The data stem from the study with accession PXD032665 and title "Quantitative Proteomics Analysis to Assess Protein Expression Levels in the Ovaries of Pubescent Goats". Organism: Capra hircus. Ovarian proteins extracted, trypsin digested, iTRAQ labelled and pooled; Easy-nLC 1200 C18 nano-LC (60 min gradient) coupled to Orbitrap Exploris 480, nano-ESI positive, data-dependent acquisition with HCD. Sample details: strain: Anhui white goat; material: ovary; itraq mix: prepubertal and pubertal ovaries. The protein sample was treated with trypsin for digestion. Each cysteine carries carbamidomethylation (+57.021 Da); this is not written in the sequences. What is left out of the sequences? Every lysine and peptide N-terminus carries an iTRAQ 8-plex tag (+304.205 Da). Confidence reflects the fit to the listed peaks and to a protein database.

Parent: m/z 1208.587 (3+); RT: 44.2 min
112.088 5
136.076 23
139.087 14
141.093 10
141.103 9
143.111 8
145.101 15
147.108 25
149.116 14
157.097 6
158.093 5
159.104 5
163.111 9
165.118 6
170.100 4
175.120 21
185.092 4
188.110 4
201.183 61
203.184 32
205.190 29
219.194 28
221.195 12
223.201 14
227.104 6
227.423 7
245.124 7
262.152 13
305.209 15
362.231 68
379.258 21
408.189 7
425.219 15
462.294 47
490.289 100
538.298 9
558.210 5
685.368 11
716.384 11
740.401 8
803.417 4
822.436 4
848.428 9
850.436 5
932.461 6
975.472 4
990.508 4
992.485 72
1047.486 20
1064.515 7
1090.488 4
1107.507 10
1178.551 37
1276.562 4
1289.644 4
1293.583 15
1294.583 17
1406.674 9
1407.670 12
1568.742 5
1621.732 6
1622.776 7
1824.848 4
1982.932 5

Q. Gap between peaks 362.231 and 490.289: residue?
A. The two peaks differ by 128.058; this matches glutamine (Q), residue mass 128.059.

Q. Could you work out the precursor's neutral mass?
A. 3622.739 Da. Working: subtract the proton mass 1.00728 from the m/z, then multiply by 3.

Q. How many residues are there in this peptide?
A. The peptide has 27 residues.

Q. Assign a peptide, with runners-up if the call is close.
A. {"GQPESEDKYGTTTSQLDADGSYFLYSR": "99%"}

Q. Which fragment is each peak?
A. 175.120 y1, 262.152 y2, 425.219 y3, 538.298 y4, 685.368 y5, 848.428 y6, 992.485 y8, 1107.507 y9, 1178.551 y10, 1293.583 y11, 1406.674 y12, 1621.732 y14, 362.231 b1, 490.289 b2, 716.384 b4, 803.417 b5, 932.461 b6, 1047.486 b7, 740.401 b8^2, 850.436 b10^2, 158.093 y1-NH3, 245.124 y2-NH3, 408.189 y3-NH3, 975.472 y8-NH3, 1090.488 y9-NH3, 1276.562 y11-NH3, 1622.776 y26-H2O^2, 462.294 a2, 227.104 int PE, 990.508 int PESEDK, 112.088 immonium R-NH3, 136.076 immonium Y, 1294.583 y11 13C, 1407.670 y12 13C